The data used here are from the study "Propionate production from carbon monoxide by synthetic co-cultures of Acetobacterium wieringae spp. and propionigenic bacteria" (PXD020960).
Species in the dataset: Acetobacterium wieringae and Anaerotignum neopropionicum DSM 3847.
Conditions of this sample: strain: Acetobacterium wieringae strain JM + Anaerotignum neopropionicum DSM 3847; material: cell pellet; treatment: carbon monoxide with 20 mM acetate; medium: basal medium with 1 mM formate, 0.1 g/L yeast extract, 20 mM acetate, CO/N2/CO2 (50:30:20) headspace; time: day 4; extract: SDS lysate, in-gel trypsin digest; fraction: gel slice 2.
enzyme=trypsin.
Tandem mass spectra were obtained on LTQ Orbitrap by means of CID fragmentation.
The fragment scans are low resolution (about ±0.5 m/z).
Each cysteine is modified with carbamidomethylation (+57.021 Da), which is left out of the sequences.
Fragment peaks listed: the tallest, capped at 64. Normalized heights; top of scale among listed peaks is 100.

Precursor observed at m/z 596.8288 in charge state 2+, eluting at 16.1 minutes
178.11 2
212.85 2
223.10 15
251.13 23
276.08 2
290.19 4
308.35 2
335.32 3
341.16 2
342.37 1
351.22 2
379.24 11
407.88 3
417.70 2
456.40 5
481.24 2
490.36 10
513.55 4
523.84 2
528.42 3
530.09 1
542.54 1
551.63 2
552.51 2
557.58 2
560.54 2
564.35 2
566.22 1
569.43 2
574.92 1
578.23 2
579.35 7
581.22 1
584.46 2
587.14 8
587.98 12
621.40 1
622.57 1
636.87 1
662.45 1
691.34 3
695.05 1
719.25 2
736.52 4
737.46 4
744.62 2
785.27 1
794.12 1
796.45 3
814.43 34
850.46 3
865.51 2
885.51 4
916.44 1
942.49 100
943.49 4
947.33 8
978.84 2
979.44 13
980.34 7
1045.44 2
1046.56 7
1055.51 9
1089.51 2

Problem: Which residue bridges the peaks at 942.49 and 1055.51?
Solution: Here the gap is 113.02, a match for leucine or isoleucine (L/I) with its residue mass of 113.08.

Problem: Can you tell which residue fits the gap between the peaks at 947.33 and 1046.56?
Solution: gap=99.23; residue=valine (V); residue mass=99.07

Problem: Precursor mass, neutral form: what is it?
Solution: It comes to 1191.643 Da, via (m/z − 1.00728) × 2.

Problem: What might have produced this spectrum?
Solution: HIGAPCTPIVK
Match confidence: very strong

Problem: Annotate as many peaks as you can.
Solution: 223.10: a2 | 251.13: b2 | 290.19: b3-H2O | 379.24: b4 | 407.88: y7^2 | 456.40: y4 | 528.42: y10^2 | 587.98: prec-H2O^2 | 719.25: b7-H2O | 737.46: b7 | 796.45: y7-H2O | 814.43: y7 | 885.51: y8 | 942.49: y9 | 943.49: y9 iso1 | 947.33: b9 | 1046.56: b10 | 1055.51: y10

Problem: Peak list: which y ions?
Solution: y4, y7, y8, y9 and y10.

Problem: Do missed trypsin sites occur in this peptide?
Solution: Zero.